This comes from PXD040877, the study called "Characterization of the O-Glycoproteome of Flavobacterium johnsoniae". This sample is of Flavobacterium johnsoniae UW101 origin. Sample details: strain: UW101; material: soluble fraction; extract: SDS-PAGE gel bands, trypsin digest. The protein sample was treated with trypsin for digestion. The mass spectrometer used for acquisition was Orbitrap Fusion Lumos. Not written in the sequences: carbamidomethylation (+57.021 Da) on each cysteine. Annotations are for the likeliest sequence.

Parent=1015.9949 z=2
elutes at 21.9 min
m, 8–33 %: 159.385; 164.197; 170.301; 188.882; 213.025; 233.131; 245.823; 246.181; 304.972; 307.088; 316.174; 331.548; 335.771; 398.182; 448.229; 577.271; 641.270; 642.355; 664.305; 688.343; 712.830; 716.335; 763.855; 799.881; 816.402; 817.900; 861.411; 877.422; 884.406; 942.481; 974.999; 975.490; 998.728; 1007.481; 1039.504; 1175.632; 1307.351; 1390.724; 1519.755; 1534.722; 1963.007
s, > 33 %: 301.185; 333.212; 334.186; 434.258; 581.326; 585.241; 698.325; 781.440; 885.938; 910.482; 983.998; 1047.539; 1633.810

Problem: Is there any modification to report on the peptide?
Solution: Yep: oxidation on M1.

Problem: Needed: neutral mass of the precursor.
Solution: 2029.975 Da, where the mass equals 2 times (m/z − 1.00728).

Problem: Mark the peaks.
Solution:
233.131: a2
246.181: y2
333.212: y3
334.186: b3-CH4SO
398.182: b3
434.258: y4
448.229: b4-CH4SO
577.271: b5-CH4SO
581.326: y5
641.270: b5
664.305: b6-CH4SO
781.440: y7
877.422: y15-NH3++
884.406: b15-H2O++
885.938: y15++
910.482: y8
942.481: y16++
983.998: prec-CH4SO++
1007.481: prec-NH3++
1047.539: y9
1175.632: y10
1390.724: y12
1519.755: y13
1633.810: y14

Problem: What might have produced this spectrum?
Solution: M[+15.9949]LHNESQKHESIFTSVK [99%]

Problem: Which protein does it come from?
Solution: Phosphoribosylformylglycinamidine synthase (purL, A5FAQ1), residues 1088 to 1104.

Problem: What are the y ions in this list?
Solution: y2, y3, y4, y5, y7, y8, y9, y10, y12, y13, y14, y15 and y16.

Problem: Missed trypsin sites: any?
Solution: 1 missed: after K8.